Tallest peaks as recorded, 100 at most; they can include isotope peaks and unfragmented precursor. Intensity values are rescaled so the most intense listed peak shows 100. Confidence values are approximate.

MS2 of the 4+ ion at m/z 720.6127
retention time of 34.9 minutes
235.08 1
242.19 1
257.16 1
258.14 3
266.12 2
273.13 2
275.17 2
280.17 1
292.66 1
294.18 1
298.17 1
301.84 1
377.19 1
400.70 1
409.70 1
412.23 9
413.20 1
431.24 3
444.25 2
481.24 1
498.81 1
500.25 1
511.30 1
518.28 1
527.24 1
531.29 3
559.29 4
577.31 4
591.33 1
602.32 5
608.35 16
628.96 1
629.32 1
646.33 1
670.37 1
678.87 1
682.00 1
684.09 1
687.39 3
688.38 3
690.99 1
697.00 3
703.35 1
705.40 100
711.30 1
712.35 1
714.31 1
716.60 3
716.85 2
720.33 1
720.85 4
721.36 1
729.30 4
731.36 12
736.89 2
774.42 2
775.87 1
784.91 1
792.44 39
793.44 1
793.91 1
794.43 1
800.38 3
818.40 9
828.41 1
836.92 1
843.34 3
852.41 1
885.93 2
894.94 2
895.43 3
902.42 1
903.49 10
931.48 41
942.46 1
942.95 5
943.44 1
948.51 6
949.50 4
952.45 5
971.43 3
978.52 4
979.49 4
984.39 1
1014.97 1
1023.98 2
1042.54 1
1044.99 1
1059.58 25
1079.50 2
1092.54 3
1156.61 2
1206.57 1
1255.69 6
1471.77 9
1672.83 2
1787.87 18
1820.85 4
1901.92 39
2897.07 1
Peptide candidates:
- RTSVSAESLKPVTDNSDNWSPPVHQK (very strong, 99%)
Chemical formula: C123H195N37O43
Error: +0.3 ppm
Matched intensity: 80%
Organism: Sordaria macrospora
Neutral mass: 2878.422 Da
Residues the ladder does not order: R1-V4, P11-V12, T13-D14, N15-S16, Q25-K26
Ions assigned: LK internal (242.19), y2-H2O (257.16), y2-NH3 (258.14), HQ internal (266.12), y2 (275.17), PVT-H2O internal (280.17), b6-H2O^2 (292.66), PPV internal (294.18), PVT internal (298.17), b8-H2O^2 (400.70), b8^2 (409.70), y3 (412.23), PVTD internal (413.20), PPVH internal (431.24), b4 (444.25), y8-NH3^2 (481.24), y4 (511.30), PVTDN internal (527.24), b5 (531.29), y5-NH3 (591.33), b6 (602.32), y5 (608.35), y6-NH3 (688.38), y6 (705.40), b7 (731.36), y7-H2O (774.42), b15-NH3^2 (784.91), y7 (792.44), y7 13C (793.44), b8-H2O (800.38), b8 (818.40), b16-NH3^2 (828.41), b16^2 (836.92), b17-NH3^2 (885.93), y16-NH3^2 (902.42), a9 (903.49), b9 (931.48), b18-H2O^2 (942.46), b18-NH3^2 (942.95), y8 (978.52), b10-NH3 (1042.54), b10 (1059.58), b20-NH3^2 (1079.50), b12 (1255.69), b14 (1471.77), b17 (1787.87), y16 (1820.85), b18 (1901.92)

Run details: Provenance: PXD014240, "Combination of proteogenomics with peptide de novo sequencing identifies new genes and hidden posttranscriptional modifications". Species: Sordaria macrospora. Recorded for this sample: strain: R19027 (wild type); genotype: wild type; genome: PRJNA391581; material: mycelium; time: 7 days; medium: BMM liquid medium; method: trypsin digestion, pH 8. Digestion: trypsin.